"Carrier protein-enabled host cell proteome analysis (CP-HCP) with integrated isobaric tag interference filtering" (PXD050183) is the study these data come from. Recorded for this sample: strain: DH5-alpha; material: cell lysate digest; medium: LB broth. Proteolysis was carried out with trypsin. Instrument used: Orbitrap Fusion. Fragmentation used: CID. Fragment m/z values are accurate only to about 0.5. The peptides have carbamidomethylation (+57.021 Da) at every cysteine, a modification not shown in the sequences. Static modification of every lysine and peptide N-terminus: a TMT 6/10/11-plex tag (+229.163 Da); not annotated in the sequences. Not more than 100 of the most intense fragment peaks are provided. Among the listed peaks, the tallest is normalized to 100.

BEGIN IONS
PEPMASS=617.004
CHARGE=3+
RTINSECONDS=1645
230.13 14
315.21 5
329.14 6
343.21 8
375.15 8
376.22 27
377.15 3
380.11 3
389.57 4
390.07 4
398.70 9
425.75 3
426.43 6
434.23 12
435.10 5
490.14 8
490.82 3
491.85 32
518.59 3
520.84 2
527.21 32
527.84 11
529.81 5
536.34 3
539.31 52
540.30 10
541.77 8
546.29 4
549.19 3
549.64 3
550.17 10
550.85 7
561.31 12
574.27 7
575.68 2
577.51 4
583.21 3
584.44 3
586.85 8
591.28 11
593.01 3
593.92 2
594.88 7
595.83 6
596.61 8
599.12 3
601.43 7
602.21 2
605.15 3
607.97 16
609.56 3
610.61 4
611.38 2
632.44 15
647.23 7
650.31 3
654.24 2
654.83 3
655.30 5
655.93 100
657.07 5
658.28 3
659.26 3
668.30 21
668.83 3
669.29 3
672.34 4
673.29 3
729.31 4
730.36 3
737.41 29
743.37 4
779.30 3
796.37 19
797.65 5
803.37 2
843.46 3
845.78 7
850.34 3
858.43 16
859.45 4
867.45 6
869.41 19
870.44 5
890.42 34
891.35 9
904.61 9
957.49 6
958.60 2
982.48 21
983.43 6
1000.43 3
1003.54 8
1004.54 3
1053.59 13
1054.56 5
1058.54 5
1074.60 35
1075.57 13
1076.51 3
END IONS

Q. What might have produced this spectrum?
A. YFNSQIAQEYK
Estimated confidence: secure, 99%

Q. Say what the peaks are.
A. y1 at 376.22, y1 M+1 at 377.15, y4^2+ at 398.70, y5^2+ at 434.23, y6^2+ at 490.82, b6^2+ at 491.85, b7^2+ at 527.21, y2 at 539.31, b8^2+ at 591.28, y3-18 at 650.31, b3 at 654.24, b9^2+ at 655.93, y3 at 668.30, b10^2+ at 737.41, y4 at 796.37, y5 at 867.45, b5 at 869.41, b5 M+1 at 870.44, b6 at 982.48, b6 M+1 at 983.43, b7 at 1053.59, b7 M+1 at 1054.56

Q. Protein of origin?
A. 5'-deoxynucleotidase YfbR (yfbR, Q8XCV3), residues 84 to 94.

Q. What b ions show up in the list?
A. b3, b5, b6, b7, b8, b9 and b10.

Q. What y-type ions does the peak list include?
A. y1, y2, y3, y4, y5 and y6.

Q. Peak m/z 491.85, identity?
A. m/z 491.85 is assigned as b6^2+, that is, the first 6 residues (YFNSQI), charge 2+.